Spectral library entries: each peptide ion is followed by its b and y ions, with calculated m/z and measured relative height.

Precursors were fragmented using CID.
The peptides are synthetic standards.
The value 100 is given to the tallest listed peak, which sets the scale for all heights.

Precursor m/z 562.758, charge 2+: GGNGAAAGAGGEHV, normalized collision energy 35
[
229.093 : 1 "b3+"
255.145 : 7 "y2+"
286.115 : 3 "b4+"
357.152 : 8 "b5+"
384.188 : 3 "y3+"
428.189 : 11 "b6+"
441.209 : 17 "y4+"
498.231 : 46 "y5+"
499.226 : 26 "b7+"
504.218 : 19 "b13++"
505.736 : 5 "y12++"
534.247 : 1 "y13++"
569.268 : 9 "y6+"
626.289 : 100 "y7+"
627.284 : 42 "b9+"
684.306 : 8 "b10+"
697.326 : 79 "y8+"
741.327 : 1 "b11+"
768.363 : 76 "y9+"
839.401 : 9 "y10+"
870.370 : 3 "b12+"
896.422 : 9 "y11+"
]

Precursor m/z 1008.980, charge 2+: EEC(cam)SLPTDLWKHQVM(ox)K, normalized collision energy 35
[
393.217 : 6 "y3+"
521.275 : 6 "y4+"
600.813 : 15 "y9++"
619.239 : 12 "b5+"
658.334 : 26 "y5+"
699.864 : 26 "y11++"
756.406 : 9 "y12++"
786.429 : 21 "y6+"
799.922 : 9 "y13++"
862.409 : 15 "b14++"
879.937 : 35 "y14++"
932.367 : 9 "b8+"
935.927 : 29 "b15++"
944.458 : 41 "y15++"
972.508 : 21 "y7+"
1045.451 : 3 "b9+"
1085.592 : 41 "y8+"
1200.619 : 6 "y9+"
1231.530 : 6 "b10+"
1301.667 : 3 "y10+"
1359.625 : 3 "b11+"
1398.720 : 100 "y11+"
1624.742 : 6 "b13+"
1723.811 : 9 "b14+"
]

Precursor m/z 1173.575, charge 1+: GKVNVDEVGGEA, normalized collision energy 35
[
399.235 : 2 "b4+"
498.303 : 12 "b5+"
613.330 : 20 "b6+"
676.278 : 1 "y7+"
742.373 : 17 "b7+"
775.347 : 2 "y8+"
841.441 : 60 "b8+"
889.390 : 4 "y9+"
898.463 : 17 "b9+"
955.484 : 16 "b10+"
988.458 : 3 "y10+"
1084.527 : 100 "b11+"
]

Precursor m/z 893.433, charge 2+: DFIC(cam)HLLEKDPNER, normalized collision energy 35
[
515.257 : 100 "y4+"
625.828 : 3 "y10++"
630.284 : 9 "y5+"
673.276 : 5 "b5+"
705.843 : 7 "y11++"
758.379 : 16 "y6+"
762.385 : 3 "y12++"
786.360 : 17 "b6+"
835.920 : 23 "y13++"
887.422 : 2 "y7+"
899.444 : 5 "b7+"
1000.506 : 17 "y8+"
1028.487 : 17 "b8+"
1113.590 : 9 "y9+"
1156.582 : 10 "b9+"
1250.649 : 5 "y10+"
1271.609 : 44 "b10+"
1410.679 : 3 "y11+"
1611.747 : 2 "b13+"
]

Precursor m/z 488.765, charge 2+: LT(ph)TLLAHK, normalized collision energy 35
[
147.113 : 14 "y1+"
284.172 : 19 "y2+"
295.105 : 32 "b2+"
341.716 : 27 "y6++"
355.209 : 49 "y3+"
396.153 : 5 "b3+"
432.223 : 26 "y7++"
468.293 : 49 "y4+"
509.237 : 11 "b4+"
581.377 : 22 "y5+"
622.321 : 7 "b5+"
682.425 : 100 "y6+"
693.358 : 3 "b6+"
830.417 : 27 "b7+"
863.439 : 4 "y7+"
]

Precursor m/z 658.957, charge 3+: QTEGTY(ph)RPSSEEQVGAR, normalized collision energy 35
[
230.114 : 3 "b2+"
246.156 : 3 "y2+"
303.178 : 16 "y3+"
330.177 : 1 "y6++"
359.156 : 2 "b3+"
394.698 : 1 "y7++"
402.246 : 12 "y4+"
416.178 : 1 "b4+"
438.215 : 3 "y8++"
458.682 : 1 "b7++"
481.731 : 6 "y9++"
530.305 : 25 "y5+"
550.724 : 2 "b9++"
594.240 : 7 "b10++"
608.307 : 11 "y11++"
723.283 : 1 "b12++"
729.822 : 51 "y12++"
760.255 : 2 "b6+"
780.346 : 18 "y13++"
787.312 : 2 "b13++"
788.390 : 5 "y7+"
808.857 : 100 "y14++"
836.846 : 1 "b14++"
865.357 : 3 "b15++"
873.378 : 19 "y15++"
875.422 : 5 "y8+"
900.875 : 2 "b16++"
923.902 : 3 "y16++"
962.454 : 1 "y9+"
1059.506 : 4 "y10+"
1187.473 : 1 "b10+"
]

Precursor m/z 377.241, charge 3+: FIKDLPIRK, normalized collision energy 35
[
147.113 : 7 "y1+"
257.179 : 32 "y4++"
261.160 : 7 "b2+"
303.214 : 5 "y2+"
309.186 : 2 "b5++"
313.721 : 100 "y5++"
357.713 : 32 "b6++"
371.235 : 36 "y6++"
389.255 : 6 "b3+"
416.298 : 15 "y3+"
435.282 : 49 "y7++"
491.824 : 24 "y8++"
504.282 : 49 "b4+"
513.351 : 19 "y4+"
617.366 : 5 "b5+"
626.435 : 2 "y5+"
741.462 : 2 "y6+"
]

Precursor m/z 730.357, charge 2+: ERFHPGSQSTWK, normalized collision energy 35
[
286.151 : 6 "b2+"
333.192 : 17 "y2+"
397.196 : 3 "y7++"
406.196 : 2 "b7++"
433.219 : 6 "b3+"
434.240 : 9 "y3+"
445.722 : 2 "y8++"
470.225 : 5 "b8++"
513.741 : 5 "b9++"
521.272 : 17 "y4+"
564.265 : 14 "b10++"
570.278 : 100 "b4+"
587.786 : 3 "y10++"
649.330 : 14 "y5+"
657.305 : 45 "b11++"
665.836 : 91 "y11++"
667.331 : 94 "b5+"
724.353 : 11 "b6+"
736.362 : 2 "y6+"
793.384 : 16 "y7+"
811.385 : 2 "b7+"
890.437 : 97 "y8+"
939.443 : 12 "b8+"
1026.475 : 5 "b9+"
1027.496 : 8 "y9+"
1127.523 : 8 "b10+"
1174.564 : 5 "y10+"
1313.602 : 12 "b11+"
]